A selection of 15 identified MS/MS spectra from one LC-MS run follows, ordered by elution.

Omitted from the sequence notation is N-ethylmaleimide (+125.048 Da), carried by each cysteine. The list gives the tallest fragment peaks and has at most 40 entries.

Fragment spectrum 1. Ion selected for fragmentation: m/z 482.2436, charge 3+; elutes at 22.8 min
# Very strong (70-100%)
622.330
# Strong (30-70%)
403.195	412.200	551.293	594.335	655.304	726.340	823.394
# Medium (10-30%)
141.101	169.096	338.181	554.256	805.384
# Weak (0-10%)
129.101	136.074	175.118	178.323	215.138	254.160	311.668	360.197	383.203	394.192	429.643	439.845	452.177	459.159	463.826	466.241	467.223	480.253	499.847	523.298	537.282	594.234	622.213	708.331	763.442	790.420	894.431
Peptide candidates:
  RPEPAAPATSEYR [0.99]
Theoretical neutral mass: 1443.7106 Da
Error: -1.2 ppm
What each peak is: y(1)+ 175.118, y(2)+ 338.181, y(3)+ 467.223, y(4)+ 554.256, y(5)+ 655.304, y(6)+ 726.340, y(7)+ 823.394, y(7)++ 412.200, y(8)+ 894.431, b(2)+ 254.160, b(3)+ 383.203, b(4)+ 480.253, b(5)+ 551.293, b(6)+ 622.330, b(6)++ 311.668, b(7)++ 360.197, b(8)+ 790.420, y(6)-H2O+ 708.331, y(7)-H2O+ 805.384, y(7)-H2O++ 403.195, a(5)+ 523.298, a(6)+ 594.335, internal-PA-CO 141.101, internal-PA 169.096, Y immonium 136.074

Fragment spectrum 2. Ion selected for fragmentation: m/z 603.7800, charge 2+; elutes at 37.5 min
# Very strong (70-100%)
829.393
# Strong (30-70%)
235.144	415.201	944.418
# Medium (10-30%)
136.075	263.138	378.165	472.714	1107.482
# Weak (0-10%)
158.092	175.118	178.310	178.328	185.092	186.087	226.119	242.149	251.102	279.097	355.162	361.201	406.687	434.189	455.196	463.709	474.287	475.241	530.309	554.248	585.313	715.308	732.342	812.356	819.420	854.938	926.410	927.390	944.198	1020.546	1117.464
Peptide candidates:
  VYDPQENWR [0.99]
Theoretical neutral mass: 1205.5465 Da
Error: -0.9 ppm
What each peak is: y(1)+ 175.118, y(2)+ 361.201, y(3)+ 475.241, y(5)+ 732.342, y(6)+ 829.393, y(6)++ 415.201, y(7)+ 944.418, y(7)++ 472.714, y(8)+ 1107.482, y(8)++ 554.248, b(2)+ 263.138, b(3)+ 378.165, y(1)-NH3+ 158.092, y(5)-NH3+ 715.308, y(6)-NH3++ 406.687, y(7)-H2O+ 926.410, y(7)-NH3+ 927.390, y(7)-H2O++ 463.709, a(2)+ 235.144, internal-PQ 226.119, internal-YD-CO 251.102, internal-YD 279.097, internal-PQE 355.162, Y immonium 136.075

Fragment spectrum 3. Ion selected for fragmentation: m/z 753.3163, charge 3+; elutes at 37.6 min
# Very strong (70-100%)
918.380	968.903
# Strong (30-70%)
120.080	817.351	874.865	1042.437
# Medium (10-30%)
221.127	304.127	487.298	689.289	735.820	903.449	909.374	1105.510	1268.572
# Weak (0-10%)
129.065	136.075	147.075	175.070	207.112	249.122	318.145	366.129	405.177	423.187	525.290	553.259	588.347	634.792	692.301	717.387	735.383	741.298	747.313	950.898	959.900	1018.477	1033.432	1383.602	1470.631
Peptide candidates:
  SSFTSDYSDYSDGEETPSRK [0.99]
Theoretical neutral mass: 2256.9295 Da
Error: -1.1 ppm
What each peak is: y(4)+ 487.298, y(5)+ 588.347, y(6)+ 717.387, y(8)+ 903.449, y(9)+ 1018.477, y(10)+ 1105.510, y(10)++ 553.259, y(11)+ 1268.572, y(11)++ 634.792, y(12)+ 1383.602, y(12)++ 692.301, y(13)+ 1470.631, y(13)++ 735.820, y(14)++ 817.351, y(15)++ 874.865, y(16)++ 918.380, y(17)++ 968.903, y(18)++ 1042.437, b(2)+ 175.070, b(4)+ 423.187, y(16)-H2O++ 909.374, y(17)-H2O++ 959.900, y(18)-H2O++ 1033.432, b(3)-H2O+ 304.127, b(4)-H2O+ 405.177, a(2)+ 147.075, prec-H2O+++ 747.313, internal-FT-CO 221.127, internal-FT 249.122, internal-SDY 366.129, F immonium 120.080, Y immonium 136.075

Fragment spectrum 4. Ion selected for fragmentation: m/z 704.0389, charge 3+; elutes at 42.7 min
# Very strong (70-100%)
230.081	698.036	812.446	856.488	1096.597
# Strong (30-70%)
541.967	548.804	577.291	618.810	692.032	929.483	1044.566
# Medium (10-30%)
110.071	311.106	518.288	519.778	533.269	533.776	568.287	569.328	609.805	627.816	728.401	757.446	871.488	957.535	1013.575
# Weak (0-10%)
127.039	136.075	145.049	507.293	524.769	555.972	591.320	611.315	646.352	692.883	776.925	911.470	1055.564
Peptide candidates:
  RPFVAPSSSHSTPLLSSSPR [0.90]
Theoretical neutral mass: 2109.0967 Da
Error: -0.9 ppm
What each peak is: y(5)+ 533.269, y(6)+ 646.352, y(8)+ 856.488, y(9)+ 957.535, y(10)+ 1044.566, y(11)++ 591.320, b(9)+ 929.483, b(10)++ 533.776, b(11)++ 577.291, b(12)++ 627.816, b(9)-H2O+ 911.470, b(10)-H2O++ 524.769, b(11)-H2O++ 568.287, b(12)-H2O++ 618.810, prec-H2O+++ 698.036, H immonium 110.071

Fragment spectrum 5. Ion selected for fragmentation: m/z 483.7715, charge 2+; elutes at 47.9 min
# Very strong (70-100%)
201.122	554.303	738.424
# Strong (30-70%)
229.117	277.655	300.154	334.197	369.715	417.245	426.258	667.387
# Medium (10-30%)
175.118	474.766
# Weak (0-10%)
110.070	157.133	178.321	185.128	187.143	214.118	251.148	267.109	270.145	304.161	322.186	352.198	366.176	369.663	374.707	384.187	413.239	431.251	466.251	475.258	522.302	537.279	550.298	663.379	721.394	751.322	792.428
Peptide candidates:
  DLALHLER [0.99]
Theoretical neutral mass: 965.5294 Da
Error: -1.0 ppm
What each peak is: y(1)+ 175.118, y(2)+ 304.161, y(3)+ 417.245, y(4)+ 554.303, y(4)++ 277.655, y(5)+ 667.387, y(5)++ 334.197, y(6)+ 738.424, y(6)++ 369.715, y(7)++ 426.258, b(2)+ 229.117, b(3)+ 300.154, b(4)+ 413.239, b(5)+ 550.298, b(6)+ 663.379, b(7)+ 792.428, y(4)-NH3+ 537.279, y(6)-NH3+ 721.394, a(2)+ 201.122, a(5)+ 522.302, prec-H2O++ 474.766, prec-NH3++ 475.258, internal-LA-CO 157.133, internal-LA 185.128, internal-LH 251.148, internal-ALH 322.186, H immonium 110.070

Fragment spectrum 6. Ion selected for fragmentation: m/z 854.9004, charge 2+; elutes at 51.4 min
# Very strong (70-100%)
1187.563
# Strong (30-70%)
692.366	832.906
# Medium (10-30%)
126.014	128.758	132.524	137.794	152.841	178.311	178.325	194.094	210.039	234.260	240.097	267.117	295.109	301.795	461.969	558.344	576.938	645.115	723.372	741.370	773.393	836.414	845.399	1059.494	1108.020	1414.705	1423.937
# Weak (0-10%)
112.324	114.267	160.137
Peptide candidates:
  MYGGIGAEEQDGGVGLR [0.90]
Theoretical neutral mass: 1707.7886 Da
Error: -1.4 ppm
What each peak is: y(6)+ 558.344, y(10)+ 1059.494, y(12)+ 1187.563, y(15)+ 1414.705, b(2)+ 295.109, a(2)+ 267.117

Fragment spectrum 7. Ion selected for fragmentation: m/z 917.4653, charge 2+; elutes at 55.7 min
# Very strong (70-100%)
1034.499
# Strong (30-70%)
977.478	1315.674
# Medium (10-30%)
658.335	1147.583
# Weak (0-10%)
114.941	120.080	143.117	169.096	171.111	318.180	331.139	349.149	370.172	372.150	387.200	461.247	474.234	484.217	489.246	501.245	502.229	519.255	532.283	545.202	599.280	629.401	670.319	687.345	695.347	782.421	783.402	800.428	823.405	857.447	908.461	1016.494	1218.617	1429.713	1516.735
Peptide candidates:
  AVFSNPAIGPGGAYAGAASR [0.99]
Theoretical neutral mass: 1832.9169 Da
Error: -0.5 ppm
What each peak is: y(5)+ 461.247, y(6)+ 532.283, y(7)+ 695.347, y(9)+ 823.405, y(11)+ 977.478, y(11)++ 489.246, y(12)+ 1034.499, y(13)+ 1147.583, y(14)+ 1218.617, y(15)+ 1315.674, y(15)++ 658.335, y(16)+ 1429.713, y(17)+ 1516.735, b(2)+ 171.111, b(3)+ 318.180, b(5)+ 519.255, b(7)+ 687.345, b(8)+ 800.428, b(9)+ 857.447, y(12)-H2O+ 1016.494, b(4)-H2O+ 387.200, b(5)-H2O+ 501.245, b(5)-NH3+ 502.229, b(6)-NH3+ 599.280, b(7)-NH3+ 670.319, b(8)-H2O+ 782.421, b(8)-NH3+ 783.402, a(2)+ 143.117, prec-H2O++ 908.461, internal-PA 169.096, internal-FSN-H2O 331.139, internal-FSN 349.149, internal-SNPA 370.172, F immonium 120.080

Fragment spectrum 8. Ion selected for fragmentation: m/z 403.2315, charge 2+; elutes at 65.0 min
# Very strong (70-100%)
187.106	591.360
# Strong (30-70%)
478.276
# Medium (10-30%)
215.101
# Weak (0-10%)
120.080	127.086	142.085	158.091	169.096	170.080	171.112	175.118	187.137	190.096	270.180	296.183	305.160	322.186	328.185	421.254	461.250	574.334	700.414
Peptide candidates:
  DVLGVFR [0.99]
Theoretical neutral mass: 804.4494 Da
Error: -1.2 ppm
What each peak is: y(1)+ 175.118, y(2)+ 322.186, y(3)+ 421.254, y(4)+ 478.276, y(5)+ 591.360, y(5)++ 296.183, b(2)+ 215.101, b(3)+ 328.185, y(1)-NH3+ 158.091, y(2)-NH3+ 305.160, y(4)-NH3+ 461.250, y(5)-NH3+ 574.334, a(2)+ 187.106, internal-LG 171.112, internal-VLG 270.180, F immonium 120.080

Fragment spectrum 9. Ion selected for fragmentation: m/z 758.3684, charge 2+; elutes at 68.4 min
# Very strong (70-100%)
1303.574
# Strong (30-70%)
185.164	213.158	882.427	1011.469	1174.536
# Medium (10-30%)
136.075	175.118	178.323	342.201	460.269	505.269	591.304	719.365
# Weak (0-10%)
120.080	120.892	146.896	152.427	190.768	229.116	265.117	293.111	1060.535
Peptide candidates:
  LVEYEYQMWVR [0.99]
Theoretical neutral mass: 1514.7228 Da
Error: -0.4 ppm
What each peak is: y(1)+ 175.118, y(3)+ 460.269, y(4)+ 591.304, y(5)+ 719.365, y(6)+ 882.427, y(7)+ 1011.469, y(8)+ 1174.536, y(9)+ 1303.574, b(2)+ 213.158, b(3)+ 342.201, b(4)+ 505.269, a(2)+ 185.164, internal-VE 229.116, internal-EY-CO 265.117, internal-EY 293.111, Y immonium 136.075

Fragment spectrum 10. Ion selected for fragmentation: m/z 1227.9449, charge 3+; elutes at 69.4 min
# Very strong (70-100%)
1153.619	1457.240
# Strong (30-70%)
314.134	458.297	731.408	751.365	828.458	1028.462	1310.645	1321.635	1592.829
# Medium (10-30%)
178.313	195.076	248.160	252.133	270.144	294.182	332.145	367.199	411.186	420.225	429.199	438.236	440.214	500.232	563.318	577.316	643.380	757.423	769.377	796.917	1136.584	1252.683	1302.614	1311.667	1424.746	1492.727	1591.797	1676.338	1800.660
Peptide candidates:
  (+42.01)-STTPAPTAPPVPGATEQSTQQPAGDVPLDANGQPLTK [0.90]
Theoretical neutral mass: 3680.8170 Da
Error: -1.1 ppm
What each peak is: y(2)+ 248.160, y(4)+ 458.297, y(6)+ 643.380, y(7)+ 757.423, y(8)+ 828.458, y(11)+ 1153.619, y(11)++ 577.316, y(12)+ 1252.683, y(14)+ 1424.746, y(16)+ 1592.829, y(16)++ 796.917, y(26)++ 1310.645, y(29)++ 1457.240, y(30)++ 1492.727, y(32)++ 1591.797, b(3)+ 332.145, b(4)+ 429.199, b(5)+ 500.232, b(8)+ 769.377, y(11)-NH3+ 1136.584, b(3)-H2O+ 314.134, b(4)-H2O+ 411.186, b(8)-H2O+ 751.365, internal-TPA-H2O 252.133, internal-TPA 270.144, internal-PPV 294.182, internal-TPAP 367.199, internal-PAPTA 438.236, internal-PAGDV 440.214, internal-PTAPPV 563.318

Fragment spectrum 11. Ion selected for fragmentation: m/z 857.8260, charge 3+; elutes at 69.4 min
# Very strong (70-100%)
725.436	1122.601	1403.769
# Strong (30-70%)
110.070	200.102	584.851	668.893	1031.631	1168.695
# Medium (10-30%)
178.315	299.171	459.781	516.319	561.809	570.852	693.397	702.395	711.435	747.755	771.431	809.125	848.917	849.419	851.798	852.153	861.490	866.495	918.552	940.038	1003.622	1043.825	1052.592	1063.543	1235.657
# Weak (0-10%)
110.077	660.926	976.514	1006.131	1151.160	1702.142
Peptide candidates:
  NRPIPIINLHPALPGQFPGAHAIK [0.90]
Theoretical neutral mass: 2570.4598 Da
Error: -1.4 ppm
What each peak is: y(7)+ 693.397, y(11)+ 1122.601, y(11)++ 561.809, y(14)+ 1403.769, y(14)++ 702.395, y(22)++ 1151.160, b(8)+ 918.552, b(8)++ 459.781, b(9)+ 1031.631, b(9)++ 516.319, b(10)+ 1168.695, b(10)++ 584.851, b(12)++ 668.893, b(13)++ 725.436, b(16)++ 866.495, b(17)++ 940.038, b(20)++ 1052.592, prec-NH3+++ 852.153, H immonium 110.070

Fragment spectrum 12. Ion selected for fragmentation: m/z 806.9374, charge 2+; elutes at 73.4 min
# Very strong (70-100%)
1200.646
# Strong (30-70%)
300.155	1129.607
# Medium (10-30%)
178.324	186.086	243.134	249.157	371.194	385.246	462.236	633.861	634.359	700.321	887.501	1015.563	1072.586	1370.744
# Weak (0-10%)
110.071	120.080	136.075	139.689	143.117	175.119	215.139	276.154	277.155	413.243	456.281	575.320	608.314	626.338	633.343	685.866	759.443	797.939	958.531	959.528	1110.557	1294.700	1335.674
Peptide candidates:
  LEGIAGGGAGAALLWEK [0.99]
Theoretical neutral mass: 1611.8621 Da
Error: -1.1 ppm
What each peak is: y(2)+ 276.154, y(3)+ 462.236, y(4)+ 575.320, y(6)+ 759.443, y(8)+ 887.501, y(9)+ 958.531, y(10)+ 1015.563, y(11)+ 1072.586, y(12)+ 1129.607, y(13)+ 1200.646, y(15)+ 1370.744, y(15)++ 685.866, b(2)+ 243.134, b(3)+ 300.155, b(4)+ 413.243, a(2)+ 215.139, a(4)+ 385.246, prec-H2O++ 797.939, internal-AGG 186.086, internal-EGIA 371.194, y(9)+ iso1 959.528

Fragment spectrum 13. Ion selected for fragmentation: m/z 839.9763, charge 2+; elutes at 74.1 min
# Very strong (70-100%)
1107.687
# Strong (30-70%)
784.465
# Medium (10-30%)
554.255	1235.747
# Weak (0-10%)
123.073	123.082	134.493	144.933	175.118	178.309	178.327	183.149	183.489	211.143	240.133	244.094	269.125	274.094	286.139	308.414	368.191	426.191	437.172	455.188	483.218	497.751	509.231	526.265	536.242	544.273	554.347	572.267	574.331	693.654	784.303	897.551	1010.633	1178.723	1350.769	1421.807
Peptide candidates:
  GTVADGAPIIPISAQLR [0.99]
Theoretical neutral mass: 1677.9414 Da
Error: -2.0 ppm
What each peak is: y(1)+ 175.118, y(5)+ 574.331, y(7)+ 784.465, y(8)+ 897.551, y(9)+ 1010.633, y(10)+ 1107.687, y(10)++ 554.347, y(11)+ 1178.723, y(12)+ 1235.747, y(13)+ 1350.769, y(14)+ 1421.807, b(7)+ 572.267, b(3)-H2O+ 240.133, b(6)-H2O+ 483.218, b(7)-H2O+ 554.255, a(7)+ 544.273, internal-PI-CO 183.149, internal-PI 211.143, internal-ADG 244.094, internal-VAD 286.139

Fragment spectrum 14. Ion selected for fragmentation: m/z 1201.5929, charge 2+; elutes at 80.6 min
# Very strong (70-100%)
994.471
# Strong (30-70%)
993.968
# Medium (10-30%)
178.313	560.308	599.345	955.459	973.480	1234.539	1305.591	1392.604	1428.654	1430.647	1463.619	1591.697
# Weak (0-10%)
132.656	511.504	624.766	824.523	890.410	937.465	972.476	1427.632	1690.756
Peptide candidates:
  LSALDVLVQASASQEAADGSEGAGR [0.90]
Theoretical neutral mass: 2401.1721 Da
Error: -0.4 ppm
What each peak is: y(10)+ 890.410, y(13)+ 1234.539, y(14)+ 1305.591, y(15)+ 1392.604, y(16)+ 1463.619, y(17)+ 1591.697, y(18)+ 1690.756, b(6)+ 599.345

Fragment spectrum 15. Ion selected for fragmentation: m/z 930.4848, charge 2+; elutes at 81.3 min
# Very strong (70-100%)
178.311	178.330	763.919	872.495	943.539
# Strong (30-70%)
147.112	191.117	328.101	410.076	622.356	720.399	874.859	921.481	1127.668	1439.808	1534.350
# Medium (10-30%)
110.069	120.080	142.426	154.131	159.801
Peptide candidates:
  AFDSPTNALAHIQSFIK [0.90]
Theoretical neutral mass: 1858.9577 Da
Error: -1.5 ppm
What each peak is: y(1)+ 147.112, y(5)+ 622.356, y(7)+ 872.495, y(8)+ 943.539, y(10)+ 1127.668, y(13)+ 1439.808, y(13)++ 720.399, y(14)++ 763.919, a(2)+ 191.117, prec-H2O++ 921.481, H immonium 110.069, F immonium 120.080

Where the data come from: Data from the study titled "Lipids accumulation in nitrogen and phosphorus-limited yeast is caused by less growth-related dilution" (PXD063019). The study covers Yarrowia lipolytica and Rhodotorula toruloides. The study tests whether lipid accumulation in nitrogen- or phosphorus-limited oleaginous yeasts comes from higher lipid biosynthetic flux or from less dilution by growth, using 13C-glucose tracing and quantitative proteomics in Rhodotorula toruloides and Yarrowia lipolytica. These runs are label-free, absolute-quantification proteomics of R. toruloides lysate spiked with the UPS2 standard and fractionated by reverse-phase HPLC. Sample conditions: strain: IFO0880; material: cells; method: label-free data-dependent acquisition, Orbitrap Fusion Lumos. The sample was digested using trypsin. The spectra were recorded with HCD fragmentation.